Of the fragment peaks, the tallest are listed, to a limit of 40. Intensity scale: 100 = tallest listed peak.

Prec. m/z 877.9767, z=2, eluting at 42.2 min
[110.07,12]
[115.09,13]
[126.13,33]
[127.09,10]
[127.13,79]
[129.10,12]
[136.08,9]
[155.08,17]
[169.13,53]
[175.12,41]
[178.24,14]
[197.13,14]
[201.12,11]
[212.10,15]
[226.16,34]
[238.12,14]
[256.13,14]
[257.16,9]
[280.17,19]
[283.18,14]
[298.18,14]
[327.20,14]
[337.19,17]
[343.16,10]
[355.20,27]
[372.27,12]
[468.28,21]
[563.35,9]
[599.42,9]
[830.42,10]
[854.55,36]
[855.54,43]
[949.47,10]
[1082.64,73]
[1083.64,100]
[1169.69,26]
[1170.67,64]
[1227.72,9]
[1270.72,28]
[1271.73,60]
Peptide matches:
* SSGGPVTSPMPGTVLLVR (0.90)
Mods: none | Intensity explained: 34% | Bonds covered: 6 of 17 | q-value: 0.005 | Source protein: Biotin-dependent 3-methylcrotonyl-coenzyme A carboxylase alpha1 subunit (KCV87_24745, A0AA45L3R0) | Taxon: Actinosynnema pretiosum | Measured neutral mass: 1753.939 Da | Residues whose order the peaks leave open: S1-V6, P9-M10, P11-T13, V14-V17
Annotated peaks: 175.12 (y1), 212.10 (int GGP), 238.12 (int PGT-H2O), 256.13 (int PGT), 257.16 (y2-NH3), 280.17 (int PVT-H2O), 298.18 (int PVT), 355.20 (int GPVT), 468.28 (int PGTVL), 599.42 (y5), 854.55 (y8), 1082.64 (y10), 1169.69 (y11), 1270.72 (y12)

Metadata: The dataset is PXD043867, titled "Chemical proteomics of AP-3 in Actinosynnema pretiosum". The sample was prepared from Actinosynnema pretiosum. Conditions of this sample: strain: ATCC 31280; material: mycelium cell lysate; genotype: wild type; extract: photoaffinity probe pull-down, streptavidin enrichment; tmt mix: dead-YNE control probe (126) and QG-YNE AP-3 probe (127). Proteins were subjected to digestion with trypsin. For these measurements the instrument was Orbitrap Fusion Lumos and fragmentation was done by HCD.